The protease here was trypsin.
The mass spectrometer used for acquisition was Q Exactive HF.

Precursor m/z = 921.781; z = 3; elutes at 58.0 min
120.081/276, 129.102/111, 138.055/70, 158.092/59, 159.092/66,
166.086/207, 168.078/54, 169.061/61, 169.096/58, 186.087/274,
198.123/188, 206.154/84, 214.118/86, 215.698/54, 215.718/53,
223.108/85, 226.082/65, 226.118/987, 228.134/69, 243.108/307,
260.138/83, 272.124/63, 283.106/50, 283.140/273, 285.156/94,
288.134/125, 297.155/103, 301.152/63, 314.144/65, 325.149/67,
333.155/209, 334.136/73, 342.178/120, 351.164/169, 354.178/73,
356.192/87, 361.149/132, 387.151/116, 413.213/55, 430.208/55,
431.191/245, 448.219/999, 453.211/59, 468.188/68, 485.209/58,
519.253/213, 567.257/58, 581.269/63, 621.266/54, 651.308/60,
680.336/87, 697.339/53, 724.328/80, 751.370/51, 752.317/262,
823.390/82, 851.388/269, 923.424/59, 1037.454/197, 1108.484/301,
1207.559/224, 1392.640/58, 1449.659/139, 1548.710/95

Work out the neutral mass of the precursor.
Neutral mass = 3 × (m/z − 1.00728) = 2762.321 Da.

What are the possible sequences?
DGVDVEHVADAVNAGVLGNANQVAPQGF
Chance of being right: 99%

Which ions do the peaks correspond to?
120.08 -> F immonium, 158.09 -> int. NA-CO, 166.09 -> y1+, 169.10 -> int. AP, 186.09 -> int. NA, 198.12 -> int. PQ-CO, 214.12 -> int. VN, 223.11 -> y2+, 226.12 -> int. PQ, 228.13 -> int. QV, 243.11 -> int. NQ, 272.12 -> b3+, 283.14 -> int. PQG, 285.16 -> int. AVN, 297.16 -> int. APQ, 314.14 -> int. ANQ, 333.16 -> y3-H2O+, 334.14 -> y3-NH3+, 342.18 -> int. NQV, 351.16 -> y3+, 354.18 -> int. APQG, 356.19 -> int. AVNA, 387.15 -> b4+, 413.21 -> int. ANQV, 430.21 -> y4-H2O+, 431.19 -> y4-NH3+, 448.22 -> y4+, 519.25 -> y5+, 724.33 -> a7+, 752.32 -> b7+, 823.39 -> a8+, 851.39 -> b8+, 1037.45 -> b10+, 1108.48 -> b11+, 1207.56 -> b12+, 1392.64 -> b14+, 1449.66 -> b15+

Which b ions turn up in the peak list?
b3, b4, b7, b8, b10, b11, b12, b14 and b15.

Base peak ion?
At m/z 448.219 the ion is y4+, which denotes the last 4 residues (PQGF), charge 1+.

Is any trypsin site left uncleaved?
No missed cleavages.